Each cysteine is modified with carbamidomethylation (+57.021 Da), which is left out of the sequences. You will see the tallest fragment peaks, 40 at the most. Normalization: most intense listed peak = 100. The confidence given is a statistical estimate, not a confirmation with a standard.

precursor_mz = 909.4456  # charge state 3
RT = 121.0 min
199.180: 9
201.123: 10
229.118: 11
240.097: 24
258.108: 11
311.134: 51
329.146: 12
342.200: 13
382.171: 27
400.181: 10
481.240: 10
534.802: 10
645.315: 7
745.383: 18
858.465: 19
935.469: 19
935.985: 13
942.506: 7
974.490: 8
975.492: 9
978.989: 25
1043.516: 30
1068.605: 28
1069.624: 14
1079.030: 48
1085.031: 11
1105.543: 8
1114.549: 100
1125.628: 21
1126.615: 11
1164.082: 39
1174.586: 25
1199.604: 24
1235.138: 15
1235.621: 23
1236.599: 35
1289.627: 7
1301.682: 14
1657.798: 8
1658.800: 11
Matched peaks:
201.123: DL-CO internal
229.118: DL internal
240.097: b2-H2O
258.108: b2
311.134: b3-H2O
329.146: b3
382.171: b4-H2O
400.181: b4
481.240: b5-H2O
645.315: y11^2+
935.469: y17^2+
978.989: y18^2+
1043.516: y19^2+
1079.030: y20^2+
1105.543: y21-H2O^2+
1114.549: y21^2+
1164.082: y22^2+
1174.586: y10
1199.604: y23^2+
1289.627: y11
Peptide matches:
- EQAAVAAESPLALADDLGEGEWTARR, probability 90%
Modifications: none; Elemental formula: C116H184N34O42; Calculated monoisotopic mass: 2725.3307 Da; Mass error: -5.8 ppm; Explained intensity: 63%; Cleavages seen: 10 of 25; Organism: Pseudomonas aeruginosa; Precursor neutral mass: 2725.315 Da; Residues the ladder does not order: E1-Q2, P10-D15, L17-R26

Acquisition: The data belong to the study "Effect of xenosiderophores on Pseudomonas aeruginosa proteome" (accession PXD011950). The sample was sourced from Pseudomonas aeruginosa PAO1. Recorded for this sample: strain: PAO1; material: cell lysate; medium: iron-starvation medium. Proteolytic enzyme: trypsin. Data acquired on Q Exactive.